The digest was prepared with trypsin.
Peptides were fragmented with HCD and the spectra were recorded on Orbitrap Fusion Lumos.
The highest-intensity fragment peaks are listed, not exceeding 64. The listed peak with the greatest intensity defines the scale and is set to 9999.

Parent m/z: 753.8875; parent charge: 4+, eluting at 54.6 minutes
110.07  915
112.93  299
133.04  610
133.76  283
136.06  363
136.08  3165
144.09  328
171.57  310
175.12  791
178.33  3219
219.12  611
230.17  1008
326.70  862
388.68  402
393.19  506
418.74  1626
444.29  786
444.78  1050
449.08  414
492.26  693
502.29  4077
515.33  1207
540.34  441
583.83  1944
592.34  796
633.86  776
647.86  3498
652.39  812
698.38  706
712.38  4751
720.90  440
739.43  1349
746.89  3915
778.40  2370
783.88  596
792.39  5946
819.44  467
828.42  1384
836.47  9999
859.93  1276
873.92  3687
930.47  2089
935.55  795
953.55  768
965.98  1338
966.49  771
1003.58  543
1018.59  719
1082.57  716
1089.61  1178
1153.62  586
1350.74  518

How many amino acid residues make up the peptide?
22 residues in total.

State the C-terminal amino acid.
That is arginine (R).

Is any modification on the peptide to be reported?
Yes, as follows: a TMT 6/10/11-plex tag on the N-terminus, a TMT 6/10/11-plex tag on K1, carbamidomethylation on C9 and oxidation on M13.

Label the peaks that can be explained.
175.12 [y_1]; 444.29 [y_4]; 515.33 [y_5]; 652.39 [y_6]; 326.70 [y_6++]; 739.43 [y_7]; 836.47 [y_8]; 418.74 [y_8++]; 935.55 [y_9]; 1082.57 [y_10]; 1153.62 [y_11]; 633.86 [y_12++]; 859.93 [y_15++]; 444.78 [b_4++]; 1003.58 [b_5]; 502.29 [b_5++]; 583.83 [b_6++]; 647.86 [b_7++]; 712.38 [b_8++]; 792.39 [b_9++]; 873.92 [b_10++]; 930.47 [b_11++]; 965.98 [b_12++]; 819.44 [y_8-NH3]; 1018.59 [y_10-CH4SO]; 1089.61 [y_11-CH4SO]; 783.88 [b_9-NH3++]; 393.19 [int. PSHA]; 492.26 [int. PSHAV]; 110.07 [imm H]; 133.04 [imm C(cam)]; 136.08 [imm Y]; 230.17 [cleaved tag]

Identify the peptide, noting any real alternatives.
(tmt)-K(tmt)SVDDYQEC(cam)YLAM(ox)VPSHAVVAR
Match probability: 99%

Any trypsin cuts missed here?
1: after K1.

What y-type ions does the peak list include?
y1, y4, y5, y6, y7, y8, y9, y10, y11, y12 and y15.

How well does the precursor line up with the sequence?
The deviation from the calculated m/z of 753.8885 is -1.4 ppm.

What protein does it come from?
Serotransferrin (TF, Q29443, Bos taurus), residues 256 to 277.